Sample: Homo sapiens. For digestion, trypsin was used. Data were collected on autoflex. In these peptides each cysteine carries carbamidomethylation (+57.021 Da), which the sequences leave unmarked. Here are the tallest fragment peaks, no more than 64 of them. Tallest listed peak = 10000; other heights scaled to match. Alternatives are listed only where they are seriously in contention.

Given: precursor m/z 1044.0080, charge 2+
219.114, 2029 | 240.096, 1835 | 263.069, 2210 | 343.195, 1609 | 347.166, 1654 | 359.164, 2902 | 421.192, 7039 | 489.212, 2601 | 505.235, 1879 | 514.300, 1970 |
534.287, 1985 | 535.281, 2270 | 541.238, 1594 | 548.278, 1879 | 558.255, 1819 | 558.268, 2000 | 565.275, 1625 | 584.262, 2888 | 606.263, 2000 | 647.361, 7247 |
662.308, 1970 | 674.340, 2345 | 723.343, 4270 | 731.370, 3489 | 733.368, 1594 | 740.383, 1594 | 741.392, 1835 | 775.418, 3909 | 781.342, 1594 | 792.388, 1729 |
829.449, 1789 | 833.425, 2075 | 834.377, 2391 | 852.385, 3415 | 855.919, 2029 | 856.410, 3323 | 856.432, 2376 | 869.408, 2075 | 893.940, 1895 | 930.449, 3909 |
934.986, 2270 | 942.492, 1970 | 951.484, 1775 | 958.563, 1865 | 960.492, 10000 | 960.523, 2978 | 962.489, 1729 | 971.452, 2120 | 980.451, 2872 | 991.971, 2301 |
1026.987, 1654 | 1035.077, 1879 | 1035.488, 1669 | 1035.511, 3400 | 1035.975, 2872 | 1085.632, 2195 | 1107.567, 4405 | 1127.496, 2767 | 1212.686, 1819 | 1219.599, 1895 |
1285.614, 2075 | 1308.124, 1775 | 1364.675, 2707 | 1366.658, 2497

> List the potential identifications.
AGTFQAFEQFGQQLLAHGH
Assignment confidence: 0.99

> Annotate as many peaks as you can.
ion	m/z
y4	421.192
y6	647.361
y7	775.418
y9	960.492
y10	1107.567
y12	1364.675
y15^2	855.919
b5	505.235
b7	723.343
b8	852.385
b9	980.451
y17-NH3^2	971.452
b6-H2O	558.268
b8-H2O	834.377
prec-NH3^2	1035.488

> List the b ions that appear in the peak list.
b5, b7, b8 and b9.